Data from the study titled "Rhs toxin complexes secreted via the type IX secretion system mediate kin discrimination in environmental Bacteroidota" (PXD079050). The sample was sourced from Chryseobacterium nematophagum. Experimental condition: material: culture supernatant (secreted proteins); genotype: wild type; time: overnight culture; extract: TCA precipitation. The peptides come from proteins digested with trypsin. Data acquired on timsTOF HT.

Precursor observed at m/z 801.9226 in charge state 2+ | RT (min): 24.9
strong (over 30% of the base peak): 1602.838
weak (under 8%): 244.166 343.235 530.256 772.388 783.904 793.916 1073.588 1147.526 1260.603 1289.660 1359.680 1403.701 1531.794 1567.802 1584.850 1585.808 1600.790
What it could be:
1) AKNTDGSSSEGIIVPK (0.90)
Modifications: none; Elemental formula: C67H115N19O26; Monoisotopic mass: 1601.8261 Da; Share of listed intensity explained: 89%; Bonds covered: 7 of 15; Precursor neutral mass: 1601.831 Da
Identified fragments: 244.166 y2+, 343.235 y3+, 530.256 b5+, 1073.588 y11+, 1147.526 b12+, 1260.603 b13+, 1289.660 y13+, 1359.680 b14+, 1403.701 y14+, 1531.794 y15+, 1602.838 parent+